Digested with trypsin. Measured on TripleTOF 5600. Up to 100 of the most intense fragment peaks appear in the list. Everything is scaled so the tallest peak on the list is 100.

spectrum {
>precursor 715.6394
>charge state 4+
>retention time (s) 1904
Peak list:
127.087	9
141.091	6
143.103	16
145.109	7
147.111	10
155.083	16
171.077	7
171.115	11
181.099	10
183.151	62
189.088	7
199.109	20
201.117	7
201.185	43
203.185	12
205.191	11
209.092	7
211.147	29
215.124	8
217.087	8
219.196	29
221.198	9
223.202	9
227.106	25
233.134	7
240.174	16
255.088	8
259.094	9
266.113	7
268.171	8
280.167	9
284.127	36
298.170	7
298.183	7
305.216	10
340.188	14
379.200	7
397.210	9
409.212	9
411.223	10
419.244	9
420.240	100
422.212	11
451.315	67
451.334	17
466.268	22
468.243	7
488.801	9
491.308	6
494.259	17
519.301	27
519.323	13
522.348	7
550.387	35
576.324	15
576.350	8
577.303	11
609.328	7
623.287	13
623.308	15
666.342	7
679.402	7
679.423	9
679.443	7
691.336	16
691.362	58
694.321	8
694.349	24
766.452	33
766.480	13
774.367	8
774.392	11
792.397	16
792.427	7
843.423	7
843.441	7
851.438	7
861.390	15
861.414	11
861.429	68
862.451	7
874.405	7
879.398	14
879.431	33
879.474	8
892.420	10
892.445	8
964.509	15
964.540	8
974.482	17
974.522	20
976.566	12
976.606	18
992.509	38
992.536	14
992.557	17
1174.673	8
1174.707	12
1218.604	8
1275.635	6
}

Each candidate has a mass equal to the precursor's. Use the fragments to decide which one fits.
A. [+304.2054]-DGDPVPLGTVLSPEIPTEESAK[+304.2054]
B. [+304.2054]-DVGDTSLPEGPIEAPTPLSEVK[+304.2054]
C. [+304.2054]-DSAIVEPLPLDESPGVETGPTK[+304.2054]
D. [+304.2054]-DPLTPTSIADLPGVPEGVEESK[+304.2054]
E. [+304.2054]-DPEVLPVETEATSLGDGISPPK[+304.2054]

The answer is [+304.2054]-DVGDTSLPEGPIEAPTPLSEVK[+304.2054], option B. Matching the b and y ions to the spectrum gives 3 for A, 16 for B, 2 for C, 2 for D and 2 for E.

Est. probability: 99%
Peak identities: 451.315 y1, 550.387 y2, 679.423 y3, 766.452 y4, 976.606 y6, 488.801 y6++, 1174.707 y8, 420.240 b1, 519.301 b2, 576.324 b3, 691.362 b4, 792.397 b5, 879.431 b6, 992.509 b7, 1218.604 b9, 1275.635 b10, 774.392 b5-H2O, 861.429 b6-H2O, 974.522 b7-H2O, 491.308 a2, 851.438 a6, 340.188 internal LPE, 411.223 internal PIEA, 494.259 internal PEGPI